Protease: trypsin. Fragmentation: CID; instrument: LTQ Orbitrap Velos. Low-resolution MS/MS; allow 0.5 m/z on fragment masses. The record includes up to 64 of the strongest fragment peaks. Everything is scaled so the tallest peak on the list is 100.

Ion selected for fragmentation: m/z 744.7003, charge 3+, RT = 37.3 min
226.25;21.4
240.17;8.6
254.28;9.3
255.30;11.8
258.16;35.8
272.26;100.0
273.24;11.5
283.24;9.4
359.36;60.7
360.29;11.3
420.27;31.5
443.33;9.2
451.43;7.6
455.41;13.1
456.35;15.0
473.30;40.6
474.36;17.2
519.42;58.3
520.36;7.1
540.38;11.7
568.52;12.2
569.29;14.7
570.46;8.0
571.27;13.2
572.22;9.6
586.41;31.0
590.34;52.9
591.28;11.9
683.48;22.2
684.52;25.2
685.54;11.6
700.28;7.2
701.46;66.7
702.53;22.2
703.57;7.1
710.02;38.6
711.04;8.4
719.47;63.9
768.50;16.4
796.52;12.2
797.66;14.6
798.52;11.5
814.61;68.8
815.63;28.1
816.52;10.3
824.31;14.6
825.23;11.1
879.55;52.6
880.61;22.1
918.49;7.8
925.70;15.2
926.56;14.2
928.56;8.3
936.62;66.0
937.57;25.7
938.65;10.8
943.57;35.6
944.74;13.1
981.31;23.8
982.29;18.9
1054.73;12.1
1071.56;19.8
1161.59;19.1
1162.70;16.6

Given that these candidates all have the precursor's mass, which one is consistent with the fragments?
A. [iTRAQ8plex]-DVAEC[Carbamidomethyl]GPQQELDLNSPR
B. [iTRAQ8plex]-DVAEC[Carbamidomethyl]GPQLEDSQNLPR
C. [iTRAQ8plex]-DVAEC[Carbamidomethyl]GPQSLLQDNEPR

A, namely [iTRAQ8plex]-DVAEC[Carbamidomethyl]GPQQELDLNSPR.

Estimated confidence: 99%
Ion assignments: 272.26 is y2, 359.36 is y3, 473.30 is y4, 586.41 is y5, 701.46 is y6, 814.61 is y7, 943.57 is y8, 1071.56 is y9, 420.27 is b1, 519.42 is b2, 590.34 is b3, 719.47 is b4, 879.55 is b5, 936.62 is b6, 1161.59 is b8, 710.02 is b10^2, 981.31 is b15^2, 254.28 is y2-H2O, 456.35 is y4-NH3, 796.52 is y7-H2O, 918.49 is b6-H2O, 928.56 is b14-H2O^2, 360.29 is y3+i, 474.36 is y4+i, 520.36 is b2+i, 591.28 is b3+i, 702.53 is y6+i, 815.63 is y7+i, 944.74 is y8+i, 1162.70 is b8+i